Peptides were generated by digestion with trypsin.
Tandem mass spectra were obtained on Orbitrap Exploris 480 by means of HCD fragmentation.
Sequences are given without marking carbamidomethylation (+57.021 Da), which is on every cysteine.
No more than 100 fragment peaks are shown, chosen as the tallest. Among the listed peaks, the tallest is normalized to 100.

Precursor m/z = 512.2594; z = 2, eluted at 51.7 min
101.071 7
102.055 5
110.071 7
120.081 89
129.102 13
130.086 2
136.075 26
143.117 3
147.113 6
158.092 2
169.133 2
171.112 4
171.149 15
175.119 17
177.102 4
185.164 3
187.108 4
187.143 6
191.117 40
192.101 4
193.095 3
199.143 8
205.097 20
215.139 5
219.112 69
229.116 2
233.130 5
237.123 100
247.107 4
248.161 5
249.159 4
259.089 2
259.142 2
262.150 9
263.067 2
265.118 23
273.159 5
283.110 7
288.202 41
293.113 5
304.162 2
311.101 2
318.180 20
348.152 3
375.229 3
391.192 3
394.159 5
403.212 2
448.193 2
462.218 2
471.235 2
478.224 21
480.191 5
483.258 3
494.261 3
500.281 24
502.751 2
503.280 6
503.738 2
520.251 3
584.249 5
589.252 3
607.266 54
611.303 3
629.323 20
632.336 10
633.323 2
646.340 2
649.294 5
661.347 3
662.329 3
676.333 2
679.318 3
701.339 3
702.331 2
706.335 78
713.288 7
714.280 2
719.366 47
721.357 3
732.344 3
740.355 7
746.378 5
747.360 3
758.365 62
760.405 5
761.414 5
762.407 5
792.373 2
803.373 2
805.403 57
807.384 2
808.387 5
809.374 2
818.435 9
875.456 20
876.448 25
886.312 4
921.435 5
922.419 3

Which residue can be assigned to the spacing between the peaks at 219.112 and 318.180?
A difference of 99.068 is observed; it matches valine (V), residue mass 99.068.

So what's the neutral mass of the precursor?
Take the m/z, subtract 1.00728, multiply what remains by 2, and you get 1022.504 Da.

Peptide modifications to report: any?
No modifications to list.

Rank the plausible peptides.
1) FAVVESESR - 0.99

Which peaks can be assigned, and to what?
ion	m/z
imm E	102.055
imm F	120.081
internal-AV-CO	143.117
y_1-NH3+	158.092
internal-AV	171.112
internal-VV-CO	171.149
y_1+	175.119
a_2+	191.117
internal-VV	199.143
b_2+	219.112
internal-VE	229.116
y_2+	262.150
b_3+	318.180
y_3+	391.192
y_4+	478.224
y_5-H2O+	589.252
y_5+	607.266
b_6+	633.323
y_6+	706.335
y_7+	805.403
y_8+	876.448
Likely interfering peptide: TYEEPDLR, charge 2, m/z 511.74; its peaks: b_2+ 265.118, y_2+ 288.202, b_3+ 394.159, y_4+ 500.281, y_5+ 629.323, y_6+ 758.365, y_7+ 921.435